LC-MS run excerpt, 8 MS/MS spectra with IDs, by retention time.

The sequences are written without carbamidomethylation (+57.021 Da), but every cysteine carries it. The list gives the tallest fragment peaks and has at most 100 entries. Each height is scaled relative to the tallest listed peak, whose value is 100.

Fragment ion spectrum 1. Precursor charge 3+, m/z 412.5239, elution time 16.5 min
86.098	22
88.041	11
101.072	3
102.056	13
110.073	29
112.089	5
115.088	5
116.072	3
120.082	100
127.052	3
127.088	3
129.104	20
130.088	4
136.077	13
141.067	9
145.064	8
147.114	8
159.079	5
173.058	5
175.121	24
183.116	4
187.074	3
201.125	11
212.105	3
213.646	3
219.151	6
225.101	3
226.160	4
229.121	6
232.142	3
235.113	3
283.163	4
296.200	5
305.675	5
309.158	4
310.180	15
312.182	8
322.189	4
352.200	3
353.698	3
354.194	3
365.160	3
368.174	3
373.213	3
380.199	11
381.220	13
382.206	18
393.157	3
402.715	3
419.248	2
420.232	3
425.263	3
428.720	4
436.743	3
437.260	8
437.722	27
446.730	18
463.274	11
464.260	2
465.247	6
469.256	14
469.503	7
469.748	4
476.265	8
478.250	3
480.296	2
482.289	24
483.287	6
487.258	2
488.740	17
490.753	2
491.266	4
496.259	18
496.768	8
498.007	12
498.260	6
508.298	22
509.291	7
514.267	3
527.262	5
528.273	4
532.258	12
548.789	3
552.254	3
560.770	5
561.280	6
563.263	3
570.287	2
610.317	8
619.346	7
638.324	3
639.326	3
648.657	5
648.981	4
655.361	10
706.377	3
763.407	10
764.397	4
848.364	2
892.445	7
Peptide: DGSGDRGDGPFR
Conf.: 95%
Next best: -
Modified residues: none
Bonds covered: 8 of 11
Order taken from the database: G4-D5, R6-D8
Ion assignments: 120.08 -> imm(F); 175.12 -> y1; 488.74 -> y9(2+); 532.26 -> y10(2+); 88.04 -> a1; 476.27 -> y4; 145.06 -> a2; 112.09 -> imm(R-NH3); 173.06 -> b2; 560.77 -> y11(2+); 322.19 -> y2; 552.25 -> y11-NH3(2+); 402.72 -> y7(2+); 419.25 -> y3

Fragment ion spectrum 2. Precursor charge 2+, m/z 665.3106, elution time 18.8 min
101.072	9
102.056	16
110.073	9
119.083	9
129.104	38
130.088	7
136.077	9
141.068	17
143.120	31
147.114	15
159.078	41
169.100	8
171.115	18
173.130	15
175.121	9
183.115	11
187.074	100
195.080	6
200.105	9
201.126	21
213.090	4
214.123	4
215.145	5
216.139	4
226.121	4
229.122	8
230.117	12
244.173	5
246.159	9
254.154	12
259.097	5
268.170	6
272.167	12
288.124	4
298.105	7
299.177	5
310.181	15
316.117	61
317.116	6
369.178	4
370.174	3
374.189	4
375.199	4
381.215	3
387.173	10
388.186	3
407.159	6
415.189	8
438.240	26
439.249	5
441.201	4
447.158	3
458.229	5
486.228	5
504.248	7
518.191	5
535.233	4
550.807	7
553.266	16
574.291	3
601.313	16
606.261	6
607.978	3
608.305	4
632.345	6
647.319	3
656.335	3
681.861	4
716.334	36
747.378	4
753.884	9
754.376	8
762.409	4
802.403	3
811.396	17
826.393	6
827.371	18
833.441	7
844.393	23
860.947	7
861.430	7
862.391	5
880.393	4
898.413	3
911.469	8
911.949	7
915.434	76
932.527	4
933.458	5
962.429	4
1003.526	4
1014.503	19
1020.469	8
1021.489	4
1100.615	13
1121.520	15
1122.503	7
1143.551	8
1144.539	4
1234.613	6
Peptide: GEEVAQYDGAYK
Conf.: 99%
Next best: -
Modified residues: none
Bonds covered: 10 of 11
Order taken from the database: G1-E2
Ion assignments: 187.07 -> b2; 915.43 -> y8; 316.12 -> b3; 159.08 -> a2; 129.10 -> y1-H2O; 716.33 -> y6; 143.12 -> int. VA-CO; 438.24 -> y4; 844.39 -> y7; 201.13 -> int. EV-CO; 1014.50 -> y9; 171.12 -> int. VA; 827.37 -> y7-NH3; 102.06 -> imm(E); 553.27 -> y5; 310.18 -> y2; 147.11 -> y1; 101.07 -> imm(Q); 200.11 -> int. AQ; 136.08 -> imm(Y); 1143.55 -> y10; 415.19 -> b4; 229.12 -> int. EV; 298.11 -> b3-H2O; 130.09 -> y1-NH3; 407.16 -> int. QYD; 826.39 -> y7-H2O; 458.23 -> a5; 259.10 -> int. EE; 299.18 -> int. VAQ; 486.23 -> b5; 288.12 -> a3; 381.22 -> y3; 898.41 -> y8-NH3

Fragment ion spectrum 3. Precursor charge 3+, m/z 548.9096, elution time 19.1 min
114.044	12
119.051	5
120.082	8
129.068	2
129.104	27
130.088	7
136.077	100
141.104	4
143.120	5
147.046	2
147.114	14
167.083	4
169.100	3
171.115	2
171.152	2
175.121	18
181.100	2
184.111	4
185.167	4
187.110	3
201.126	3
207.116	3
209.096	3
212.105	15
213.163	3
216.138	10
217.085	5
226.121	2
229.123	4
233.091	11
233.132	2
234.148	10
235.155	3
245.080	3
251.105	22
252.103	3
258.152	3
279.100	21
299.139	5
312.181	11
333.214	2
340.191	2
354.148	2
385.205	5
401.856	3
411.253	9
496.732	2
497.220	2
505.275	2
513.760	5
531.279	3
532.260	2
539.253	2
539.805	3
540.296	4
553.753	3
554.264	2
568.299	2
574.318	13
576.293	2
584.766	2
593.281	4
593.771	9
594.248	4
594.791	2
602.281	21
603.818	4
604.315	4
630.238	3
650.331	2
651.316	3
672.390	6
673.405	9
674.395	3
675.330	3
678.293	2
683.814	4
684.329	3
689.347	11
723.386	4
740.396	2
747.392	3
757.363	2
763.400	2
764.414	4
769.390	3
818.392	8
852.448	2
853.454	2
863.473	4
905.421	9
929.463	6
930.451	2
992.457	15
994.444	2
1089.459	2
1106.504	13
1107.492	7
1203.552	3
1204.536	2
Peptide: YDYPNSSEDYVHR
Conf.: 99%
Next best: -
Modified residues: none
Bonds covered: 11 of 12
Order taken from the database: Y1-D2
Ion assignments: 136.08 -> imm(Y); 251.11 -> a2; 602.28 -> y10(2+); 279.10 -> b2; 175.12 -> y1; 992.46 -> y8; 212.11 -> int. PN; 1106.50 -> y9; 574.32 -> y4; 312.18 -> y2; 689.35 -> y5; 905.42 -> y7; 593.77 -> y10-NH3(2+); 411.25 -> y3; 818.39 -> y6; 299.14 -> int. PNS; 217.09 -> int. SE; 593.28 -> y10-H2O(2+); 184.11 -> int. PN-CO; 683.81 -> y11(2+); 553.75 -> y9(2+); 1203.55 -> y10; 245.08 -> int. ED; 401.86 -> y10(3+); 496.73 -> y8(2+)

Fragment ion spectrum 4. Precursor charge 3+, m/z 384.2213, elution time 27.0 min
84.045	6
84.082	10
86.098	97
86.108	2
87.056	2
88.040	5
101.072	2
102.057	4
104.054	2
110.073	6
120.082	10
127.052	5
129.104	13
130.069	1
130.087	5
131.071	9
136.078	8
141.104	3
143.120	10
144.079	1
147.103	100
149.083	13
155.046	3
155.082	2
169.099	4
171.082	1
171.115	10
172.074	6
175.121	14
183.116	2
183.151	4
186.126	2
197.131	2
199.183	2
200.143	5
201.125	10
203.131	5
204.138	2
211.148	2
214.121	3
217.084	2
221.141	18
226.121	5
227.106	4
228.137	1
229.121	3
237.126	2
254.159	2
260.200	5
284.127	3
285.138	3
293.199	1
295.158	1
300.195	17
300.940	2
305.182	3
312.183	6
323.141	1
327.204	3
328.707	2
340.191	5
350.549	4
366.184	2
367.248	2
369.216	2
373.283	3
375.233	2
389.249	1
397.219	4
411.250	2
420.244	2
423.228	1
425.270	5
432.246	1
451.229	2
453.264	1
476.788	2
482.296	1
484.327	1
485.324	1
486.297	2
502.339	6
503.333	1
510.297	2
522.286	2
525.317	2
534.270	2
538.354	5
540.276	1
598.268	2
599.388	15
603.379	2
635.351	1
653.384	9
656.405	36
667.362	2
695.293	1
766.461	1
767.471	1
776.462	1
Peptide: GNVNIDIIHR
Conf.: 90%
Next best: -
Modified residues: none
Bonds covered: 7 of 9
Order taken from the database: G1-N2, V3-N4
Ion assignments: 86.10 -> imm(L/I); 175.12 -> y1; 653.38 -> y5; 110.07 -> imm(H); 172.07 -> b2; 312.18 -> y2; 425.27 -> y3; 88.04 -> imm(D); 538.35 -> y4; 155.05 -> b2-NH3; 87.06 -> imm(N); 432.25 -> y7-NH3(2+); 767.47 -> y6 iso1; 766.46 -> y6; 295.16 -> y2-NH3; 144.08 -> a2

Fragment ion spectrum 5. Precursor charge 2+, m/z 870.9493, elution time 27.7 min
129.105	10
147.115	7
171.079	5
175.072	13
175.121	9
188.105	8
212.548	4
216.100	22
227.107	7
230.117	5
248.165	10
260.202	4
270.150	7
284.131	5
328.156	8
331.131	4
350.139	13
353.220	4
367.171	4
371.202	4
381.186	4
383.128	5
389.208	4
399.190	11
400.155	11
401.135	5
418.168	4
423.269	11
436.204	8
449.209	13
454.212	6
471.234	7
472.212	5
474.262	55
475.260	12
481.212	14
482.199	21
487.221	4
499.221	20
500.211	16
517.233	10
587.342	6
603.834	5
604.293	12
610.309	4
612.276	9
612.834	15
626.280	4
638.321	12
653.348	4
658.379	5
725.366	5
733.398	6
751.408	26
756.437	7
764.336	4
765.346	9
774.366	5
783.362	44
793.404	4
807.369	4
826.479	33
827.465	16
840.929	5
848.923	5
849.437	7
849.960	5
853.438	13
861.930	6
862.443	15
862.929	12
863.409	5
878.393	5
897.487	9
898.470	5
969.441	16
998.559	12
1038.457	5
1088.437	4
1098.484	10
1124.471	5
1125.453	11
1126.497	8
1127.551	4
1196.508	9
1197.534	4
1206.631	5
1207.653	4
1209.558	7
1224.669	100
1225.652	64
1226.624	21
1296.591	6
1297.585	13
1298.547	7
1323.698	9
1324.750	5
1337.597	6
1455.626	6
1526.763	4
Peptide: NTN(deam)SVPETAPAAIPETK
Conf.: 98%
Next best: -
Modified residues: deamidation on N3
Bonds covered: 11 of 16
Order taken from the database: N1-T2, P6-E7, T8-A9, P10-A11, P14-E15
Ion assignments: 1224.67 -> y12; 474.26 -> y4; 826.48 -> y8; 216.10 -> b2; 499.22 -> b5-H2O; 500.21 -> b5-NH3; 862.44 -> precursor-NH3(2+); 612.83 -> y12(2+); 998.56 -> y10; 399.19 -> int. N(deam)SVP; 400.16 -> b4-H2O; 248.17 -> y2; 517.23 -> b5; 129.11 -> y1-H2O; 1323.70 -> y13; 328.16 -> int. PET; 188.11 -> a2; 270.15 -> int. TAP; 147.12 -> y1; 861.93 -> precursor-H2O(2+); 587.34 -> y5; 1206.63 -> y12-H2O; 658.38 -> y6; 401.14 -> b4-NH3; 603.83 -> y12-H2O(2+); 418.17 -> b4; 331.13 -> b3; 1207.65 -> y12-NH3; 353.22 -> int. PAAI; 653.35 -> y13-H2O(2+)

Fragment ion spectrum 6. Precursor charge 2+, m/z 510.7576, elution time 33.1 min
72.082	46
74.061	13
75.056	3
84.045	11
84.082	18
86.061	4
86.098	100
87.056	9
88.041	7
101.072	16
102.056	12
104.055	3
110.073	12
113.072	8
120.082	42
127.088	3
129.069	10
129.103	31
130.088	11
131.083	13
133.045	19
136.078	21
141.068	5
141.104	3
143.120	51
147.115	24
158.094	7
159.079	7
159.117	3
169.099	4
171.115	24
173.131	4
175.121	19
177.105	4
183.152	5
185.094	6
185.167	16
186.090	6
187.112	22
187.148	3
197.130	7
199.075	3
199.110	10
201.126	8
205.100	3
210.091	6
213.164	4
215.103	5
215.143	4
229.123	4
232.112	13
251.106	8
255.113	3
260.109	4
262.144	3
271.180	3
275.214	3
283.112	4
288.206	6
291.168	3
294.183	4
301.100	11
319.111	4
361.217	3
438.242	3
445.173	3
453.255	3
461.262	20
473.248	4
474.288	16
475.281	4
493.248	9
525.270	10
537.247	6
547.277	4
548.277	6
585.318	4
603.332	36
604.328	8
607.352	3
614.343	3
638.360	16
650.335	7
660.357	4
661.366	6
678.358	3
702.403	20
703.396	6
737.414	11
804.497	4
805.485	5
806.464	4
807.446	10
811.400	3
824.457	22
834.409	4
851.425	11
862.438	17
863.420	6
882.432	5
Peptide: GTCVEWLR
Conf.: 99%
Next best: -
Modified residues: only the fixed ones
Bonds covered: 6 of 7
Order taken from the database: G1-T2
Ion assignments: 86.10 -> imm(L/I); 72.08 -> imm(V); 603.33 -> y4; 702.40 -> y5; 133.05 -> imm(C(cam)); 175.12 -> y1; 862.44 -> y6; 474.29 -> y3; 131.08 -> a2; 74.06 -> imm(T); 102.06 -> imm(E); 84.05 -> imm(E-H2O); 301.10 -> b3-H2O; 158.09 -> y1-NH3; 159.08 -> b2; 288.21 -> y2; 141.07 -> b2-H2O; 319.11 -> b3; 585.32 -> y4-H2O; 271.18 -> y2-NH3

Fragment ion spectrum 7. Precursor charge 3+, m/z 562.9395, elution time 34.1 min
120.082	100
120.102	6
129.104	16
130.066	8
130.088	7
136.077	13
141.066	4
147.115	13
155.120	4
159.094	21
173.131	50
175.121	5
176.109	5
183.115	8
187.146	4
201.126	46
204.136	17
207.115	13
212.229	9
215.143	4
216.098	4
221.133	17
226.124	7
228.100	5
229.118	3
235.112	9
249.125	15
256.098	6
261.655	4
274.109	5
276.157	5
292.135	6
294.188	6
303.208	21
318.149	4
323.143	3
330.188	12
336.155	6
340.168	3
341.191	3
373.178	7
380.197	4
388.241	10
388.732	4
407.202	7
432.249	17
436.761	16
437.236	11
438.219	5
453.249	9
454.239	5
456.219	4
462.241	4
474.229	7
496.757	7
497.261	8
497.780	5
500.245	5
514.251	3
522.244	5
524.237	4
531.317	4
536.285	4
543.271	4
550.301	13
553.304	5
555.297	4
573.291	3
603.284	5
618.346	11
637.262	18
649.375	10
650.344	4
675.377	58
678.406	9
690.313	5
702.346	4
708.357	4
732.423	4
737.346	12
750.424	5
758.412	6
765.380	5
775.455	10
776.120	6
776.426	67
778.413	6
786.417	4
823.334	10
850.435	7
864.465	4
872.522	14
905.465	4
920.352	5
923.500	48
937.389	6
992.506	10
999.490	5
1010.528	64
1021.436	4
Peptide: IEHGIVTNWDDMEK
Conf.: 90%
Next best: -
Modified residues: none
Bonds covered: 9 of 13
Order taken from the database: I1-H3, G4-I5
Ion assignments: 159.09 -> imm(W); 637.26 -> y5; 129.10 -> y1-H2O; 550.30 -> b5; 147.12 -> y1; 649.38 -> b6; 823.33 -> y6; 130.07 -> y2-NH3(2+); 407.20 -> y3; 130.09 -> y1-NH3; 937.39 -> y7; 920.35 -> y7-NH3; 276.16 -> y2; 750.42 -> b7; 215.14 -> a2; 380.20 -> b3; 864.47 -> b8; 732.42 -> b7-H2O

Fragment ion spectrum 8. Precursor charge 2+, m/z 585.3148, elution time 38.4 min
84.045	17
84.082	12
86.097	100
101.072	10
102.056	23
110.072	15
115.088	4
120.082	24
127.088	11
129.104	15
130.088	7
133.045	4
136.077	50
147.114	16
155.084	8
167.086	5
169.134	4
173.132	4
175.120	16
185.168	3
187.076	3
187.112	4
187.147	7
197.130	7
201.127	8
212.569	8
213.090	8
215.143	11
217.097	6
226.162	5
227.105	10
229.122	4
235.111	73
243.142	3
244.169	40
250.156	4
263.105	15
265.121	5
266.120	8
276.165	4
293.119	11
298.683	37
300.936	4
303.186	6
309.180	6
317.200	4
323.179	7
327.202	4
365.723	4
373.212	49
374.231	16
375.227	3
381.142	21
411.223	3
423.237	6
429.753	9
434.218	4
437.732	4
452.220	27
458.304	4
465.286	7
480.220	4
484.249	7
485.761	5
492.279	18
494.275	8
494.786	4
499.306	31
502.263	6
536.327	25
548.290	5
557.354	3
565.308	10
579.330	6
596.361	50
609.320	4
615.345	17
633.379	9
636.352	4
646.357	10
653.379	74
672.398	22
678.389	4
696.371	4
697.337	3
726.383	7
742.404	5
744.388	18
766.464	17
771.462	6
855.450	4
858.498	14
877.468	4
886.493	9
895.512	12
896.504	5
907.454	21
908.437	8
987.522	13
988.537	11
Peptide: EGPDVDVTLPK
Conf.: 95%
Next best: -
Modified residues: none
Bonds covered: 7 of 10
Order taken from the database: E1-G2, D6-V7, T8-L9
Ion assignments: 86.10 -> imm(L/I); 244.17 -> y2; 102.06 -> a1; 672.40 -> y6; 381.14 -> b4-H2O; 492.28 -> y9(2+); 84.05 -> imm(E-H2O); 147.11 -> y1; 129.10 -> y1-H2O; 84.08 -> imm(K-NH3); 886.49 -> y8; 266.12 -> b3-H2O; 908.44 -> b9-H2O; 130.09 -> y1-NH3; 771.46 -> y7; 480.22 -> b5-H2O; 458.30 -> y4; 187.08 -> b2

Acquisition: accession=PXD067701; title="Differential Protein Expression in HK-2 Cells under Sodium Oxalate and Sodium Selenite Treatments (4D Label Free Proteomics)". The specimen is from Homo sapiens. Sample details: strain: HK-2; material: cells; treatment: sodium oxalate. Cleavage enzyme: trypsin. Instrument: Q Exactive, HCD.